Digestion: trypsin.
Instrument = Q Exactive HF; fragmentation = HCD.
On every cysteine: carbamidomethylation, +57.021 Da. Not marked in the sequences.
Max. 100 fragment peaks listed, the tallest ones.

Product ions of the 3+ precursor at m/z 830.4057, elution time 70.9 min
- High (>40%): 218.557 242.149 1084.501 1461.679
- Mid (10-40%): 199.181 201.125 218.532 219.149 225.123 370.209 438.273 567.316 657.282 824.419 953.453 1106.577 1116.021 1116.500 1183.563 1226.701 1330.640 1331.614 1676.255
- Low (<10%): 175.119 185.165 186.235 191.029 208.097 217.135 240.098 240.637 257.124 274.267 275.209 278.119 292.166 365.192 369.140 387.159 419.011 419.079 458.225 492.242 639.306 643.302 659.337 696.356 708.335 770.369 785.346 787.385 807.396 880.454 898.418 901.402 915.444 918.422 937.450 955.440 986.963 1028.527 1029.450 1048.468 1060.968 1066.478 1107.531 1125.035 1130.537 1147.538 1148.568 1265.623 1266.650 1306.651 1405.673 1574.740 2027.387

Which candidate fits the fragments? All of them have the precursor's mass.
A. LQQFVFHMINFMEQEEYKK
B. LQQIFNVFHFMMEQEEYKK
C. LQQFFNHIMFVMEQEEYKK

Choice C, LQQFFNHIMFVMEQEEYKK. The b and y ion matches total 11 for A, 9 for B and 18 for C.

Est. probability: 99%
Ion assignments: 225.123 (b2-NH3), 242.149 (b2), 257.124 (int QQ), 275.209 (y2), 292.166 (int YK), 365.192 (int NHI), 370.209 (b3), 438.273 (y3), 458.225 (b7²⁺), 567.316 (y4), 696.356 (y5), 807.396 (y6-NH3), 824.419 (y6), 898.418 (b7-NH3), 915.444 (b7), 953.453 (y7), 986.963 (y15²⁺), 1028.527 (b8), 1066.478 (y8-H2O), 1084.501 (y8), 1116.021 (y17-NH3²⁺), 1183.563 (y9), 1306.651 (b10), 1330.640 (y10), 1461.679 (y11), 1574.740 (y12)